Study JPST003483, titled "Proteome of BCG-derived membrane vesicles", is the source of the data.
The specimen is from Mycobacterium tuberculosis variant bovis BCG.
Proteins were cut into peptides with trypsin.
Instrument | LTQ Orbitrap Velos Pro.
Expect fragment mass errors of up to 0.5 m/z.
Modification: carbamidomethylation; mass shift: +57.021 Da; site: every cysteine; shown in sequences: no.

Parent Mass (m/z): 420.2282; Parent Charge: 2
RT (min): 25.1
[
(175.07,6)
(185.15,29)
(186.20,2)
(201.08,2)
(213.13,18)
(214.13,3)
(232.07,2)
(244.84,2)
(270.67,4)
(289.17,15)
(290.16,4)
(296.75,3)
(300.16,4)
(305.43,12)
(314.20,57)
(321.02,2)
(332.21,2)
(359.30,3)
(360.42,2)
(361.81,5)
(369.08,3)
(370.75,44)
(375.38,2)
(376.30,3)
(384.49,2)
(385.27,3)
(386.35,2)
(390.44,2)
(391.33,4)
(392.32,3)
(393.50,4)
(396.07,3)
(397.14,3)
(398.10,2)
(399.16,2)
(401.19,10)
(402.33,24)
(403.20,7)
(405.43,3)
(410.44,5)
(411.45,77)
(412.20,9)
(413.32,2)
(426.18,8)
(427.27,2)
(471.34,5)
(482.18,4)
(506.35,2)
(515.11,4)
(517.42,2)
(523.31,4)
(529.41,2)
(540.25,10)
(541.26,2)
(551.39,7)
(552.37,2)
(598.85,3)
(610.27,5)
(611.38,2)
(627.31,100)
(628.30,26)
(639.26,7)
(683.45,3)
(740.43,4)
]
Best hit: VLSNHGGR (confidence 0.99)
Chemical formula: C34H58N14O11
Calculated monoisotopic mass: 838.4409 Da
Error: +1.1 ppm
Source protein: Putative L-lactate dehydrogenase (lldD, P9WND5)
Position in protein: 297-304
Termini: one end was not made by the enzyme
Residues the ladder does not order: none
What each peak is: 175.07 (y1), 185.15 (a2), 213.13 (b2), 289.17 (y3), 300.16 (b3), 314.20 (y6(2+)), 370.75 (y7(2+)), 397.14 (b4-NH3), 411.45 (parent-H2O(2+)), 412.20 (parent-NH3(2+)), 426.18 (y4), 427.27 (y4+i), 540.25 (y5), 541.26 (y5+i), 551.39 (b5), 552.37 (b5+i), 610.27 (y6-NH3), 611.38 (y6-NH3+i), 627.31 (y6), 628.30 (y6+i), 740.43 (y7)